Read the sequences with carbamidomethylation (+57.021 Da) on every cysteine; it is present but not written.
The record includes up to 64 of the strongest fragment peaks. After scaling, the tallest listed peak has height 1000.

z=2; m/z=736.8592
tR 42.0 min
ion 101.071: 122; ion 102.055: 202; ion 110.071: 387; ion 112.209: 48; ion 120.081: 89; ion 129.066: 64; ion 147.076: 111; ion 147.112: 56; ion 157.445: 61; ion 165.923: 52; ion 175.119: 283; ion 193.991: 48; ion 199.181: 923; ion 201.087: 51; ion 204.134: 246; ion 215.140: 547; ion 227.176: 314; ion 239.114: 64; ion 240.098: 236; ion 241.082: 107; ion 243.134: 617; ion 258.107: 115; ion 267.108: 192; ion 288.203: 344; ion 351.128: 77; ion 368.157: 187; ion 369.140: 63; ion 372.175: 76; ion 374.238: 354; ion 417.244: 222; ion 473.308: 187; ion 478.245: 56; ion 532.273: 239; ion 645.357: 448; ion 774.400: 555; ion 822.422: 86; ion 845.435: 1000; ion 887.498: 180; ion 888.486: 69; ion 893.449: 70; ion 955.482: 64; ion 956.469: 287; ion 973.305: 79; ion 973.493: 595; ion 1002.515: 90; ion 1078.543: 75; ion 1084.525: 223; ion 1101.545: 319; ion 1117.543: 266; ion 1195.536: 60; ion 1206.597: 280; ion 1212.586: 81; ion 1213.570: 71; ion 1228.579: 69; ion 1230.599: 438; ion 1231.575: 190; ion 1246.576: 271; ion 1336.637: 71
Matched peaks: immonium Q 101.071, immonium E 102.055, y1 175.119, AE internal 201.087, a2 215.140, EQ-H2O internal 240.098, b2 243.134, EQ internal 258.107, y2 288.203, b3 372.175, y3 417.244, y8-H2O++ 478.245, y4 532.273, y5 645.357, y6 774.400, y7 845.435, y8-H2O 955.482, y8-NH3 956.469, y8 973.493, y9-NH3 1084.525, y9 1101.545, y10-H2O 1212.586, y10-NH3 1213.570, y10 1230.599
Candidates, best first: {"IEEQQAELDEIR": "90%"}
Modifications: none
Elemental formula: C61H101N17O25
Precursor error: -7.9 ppm
Backbone bonds with an ion: 10 of 11
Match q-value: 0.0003
Protein's organism: Bacillus amyloliquefaciens
Neutral mass: 1471.704 Da
Order not shown by the fragments: I1-E2
Probably co-isolated: IIEDDGGSNVVGLGK (2+), giving y1 147.112, y2 204.134, b2 227.176, y4 374.238, y5 473.308, y10 887.498, y11 1002.515, y12 1117.543

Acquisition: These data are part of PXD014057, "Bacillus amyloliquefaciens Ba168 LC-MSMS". Origin (species): Bacillus amyloliquefaciens. Experimental condition: strain: Ba168 (CGMCC 6462); material: culture supernatant proteins; medium: inorganic nitrogen medium (glucose, ammonium sulfate); time: 72 h; extract: ammonium sulfate precipitate, tryptic digest. Proteolysis: trypsin. The experiment used Q Exactive as its mass spectrometer.